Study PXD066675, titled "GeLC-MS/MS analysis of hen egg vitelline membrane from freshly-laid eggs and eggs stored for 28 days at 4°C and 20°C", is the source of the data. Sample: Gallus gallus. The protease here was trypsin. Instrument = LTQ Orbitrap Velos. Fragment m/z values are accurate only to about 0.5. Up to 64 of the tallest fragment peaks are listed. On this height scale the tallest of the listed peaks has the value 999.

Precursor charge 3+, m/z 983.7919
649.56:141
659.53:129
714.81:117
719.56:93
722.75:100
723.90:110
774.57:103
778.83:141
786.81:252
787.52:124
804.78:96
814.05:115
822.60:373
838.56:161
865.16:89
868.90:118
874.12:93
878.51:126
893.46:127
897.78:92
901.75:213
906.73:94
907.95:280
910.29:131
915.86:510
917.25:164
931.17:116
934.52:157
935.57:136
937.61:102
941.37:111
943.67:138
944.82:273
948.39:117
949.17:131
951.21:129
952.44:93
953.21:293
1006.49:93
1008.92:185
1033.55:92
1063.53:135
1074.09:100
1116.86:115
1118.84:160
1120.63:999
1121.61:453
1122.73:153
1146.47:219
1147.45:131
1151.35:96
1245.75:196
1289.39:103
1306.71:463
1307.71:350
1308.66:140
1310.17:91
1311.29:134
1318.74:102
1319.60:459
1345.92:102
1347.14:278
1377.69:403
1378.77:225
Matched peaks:
- y6, 659.53
- y7 +D, 774.57
- y8 +C[Carbamidomethyl], 934.52
- y9 +E, 1063.53
- y10 +G, 1120.63
- y11 +W, 1306.71
- y12 +A, 1377.69
- y18^2, 1116.86
- y22^2, 1347.14
- b7, 878.51
- b8 +K, 1006.49
- b10^2 +YQ, 649.56
- b13^2 +FQA, 822.60
- b14^2 +W, 915.86
- b21^2, 1310.17
- b22^2 +A, 1345.92
- y10+i, 1121.61
- y11+i, 1307.71
- y12+i, 1378.77
Likeliest peptide: KQFGAE[Carbamidomethyl]C[Carbamidomethyl]KYQFQAWGEC[Carbamidomethyl]DLNTALK
P(correct): 0.25
Close rivals: [Carbamidomethyl]-KQFGAEC[Carbamidomethyl]KYQFQAWGEC[Carbamidomethyl]DLNTALK (0.20); K[Carbamidomethyl]QFGAEC[Carbamidomethyl]KYQFQAWGEC[Carbamidomethyl]DLNTALK (0.15); KQFGAEC[Carbamidomethyl]K[Carbamidomethyl]YQFQAWGEC[Carbamidomethyl]DLNTALK (0.05)
Localization is not certain.